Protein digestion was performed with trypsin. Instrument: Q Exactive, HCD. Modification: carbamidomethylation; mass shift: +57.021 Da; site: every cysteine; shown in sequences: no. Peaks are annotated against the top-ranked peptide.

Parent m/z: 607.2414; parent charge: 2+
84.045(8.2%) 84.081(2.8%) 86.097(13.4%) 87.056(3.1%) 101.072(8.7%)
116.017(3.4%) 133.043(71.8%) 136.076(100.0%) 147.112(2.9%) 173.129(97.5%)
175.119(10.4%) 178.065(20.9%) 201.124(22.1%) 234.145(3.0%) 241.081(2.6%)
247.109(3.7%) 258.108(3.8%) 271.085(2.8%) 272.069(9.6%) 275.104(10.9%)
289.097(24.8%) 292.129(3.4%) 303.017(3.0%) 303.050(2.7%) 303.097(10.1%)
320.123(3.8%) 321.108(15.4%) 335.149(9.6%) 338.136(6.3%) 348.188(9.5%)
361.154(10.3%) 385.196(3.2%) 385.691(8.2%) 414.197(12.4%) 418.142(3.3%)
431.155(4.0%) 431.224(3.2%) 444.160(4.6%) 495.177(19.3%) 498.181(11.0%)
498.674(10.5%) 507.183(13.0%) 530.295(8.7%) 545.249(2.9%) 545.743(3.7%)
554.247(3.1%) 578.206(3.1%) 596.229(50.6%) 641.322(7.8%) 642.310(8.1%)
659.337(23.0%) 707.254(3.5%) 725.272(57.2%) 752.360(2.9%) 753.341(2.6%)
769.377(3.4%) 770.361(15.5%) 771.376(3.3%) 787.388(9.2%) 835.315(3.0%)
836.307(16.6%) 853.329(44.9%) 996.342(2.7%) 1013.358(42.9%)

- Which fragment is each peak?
  imm(E-H2O)	84.045
imm(L/I)	86.097
imm(Q)	101.072
imm(C(cam))	133.043
a2	173.129
y1	175.119
b2	201.124
internal-QE	258.108
internal-CQ	289.097
y2	335.149
b3	361.154
internal-CQE	418.142
y3	495.177
y7-H2O^2	498.181
y7-NH3^2	498.674
y7^2	507.183
y4	596.229
y5-H2O	707.254
y5	725.272
y6-H2O	835.315
y6-NH3	836.307
y6	853.329
y7-NH3	996.342
y7	1013.358

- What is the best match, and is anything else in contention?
  SLCQETCCR (0.99)

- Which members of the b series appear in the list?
  b2 and b3.

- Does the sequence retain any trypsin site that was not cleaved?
  No site was missed.

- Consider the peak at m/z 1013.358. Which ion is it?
  m/z 1013.358 is assigned as y7, that is, the last 7 residues (CQETCCR), charge 1+.

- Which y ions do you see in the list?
  y1, y2, y3, y4, y5, y6 and y7.